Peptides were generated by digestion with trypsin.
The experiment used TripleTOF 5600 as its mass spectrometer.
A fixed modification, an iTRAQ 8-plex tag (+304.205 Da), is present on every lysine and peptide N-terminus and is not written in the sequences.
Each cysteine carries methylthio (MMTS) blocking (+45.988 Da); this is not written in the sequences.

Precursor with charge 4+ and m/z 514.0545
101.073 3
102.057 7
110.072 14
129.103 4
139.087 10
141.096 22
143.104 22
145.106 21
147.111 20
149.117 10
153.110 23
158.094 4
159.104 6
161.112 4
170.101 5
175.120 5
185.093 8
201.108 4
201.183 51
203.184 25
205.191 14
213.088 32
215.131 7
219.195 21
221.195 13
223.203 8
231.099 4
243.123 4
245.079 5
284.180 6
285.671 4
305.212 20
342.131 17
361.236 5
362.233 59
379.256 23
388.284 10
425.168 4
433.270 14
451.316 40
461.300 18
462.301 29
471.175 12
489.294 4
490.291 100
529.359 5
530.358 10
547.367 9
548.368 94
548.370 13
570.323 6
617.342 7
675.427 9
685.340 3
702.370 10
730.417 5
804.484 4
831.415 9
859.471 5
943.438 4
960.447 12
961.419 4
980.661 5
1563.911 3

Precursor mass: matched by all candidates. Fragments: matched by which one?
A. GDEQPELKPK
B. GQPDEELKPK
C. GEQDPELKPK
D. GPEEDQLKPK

Option B. b and y ions matched in the spectrum: 6 for A, 9 for B, 6 for C and 6 for D.

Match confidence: near certain, 99%
Matched peaks: y1 (451.316), y2 (548.370), y3 (980.661), y8 (1563.911), b1 (362.233), b2 (490.291), b4 (702.370), b5 (831.415), b6 (960.447), y2-H2O (530.358), b3-NH3 (570.323), b4-NH3 (685.340), b6-NH3 (943.438), a2 (462.301), int PDE (342.131), int ELK (675.427), cleaved tag (305.212)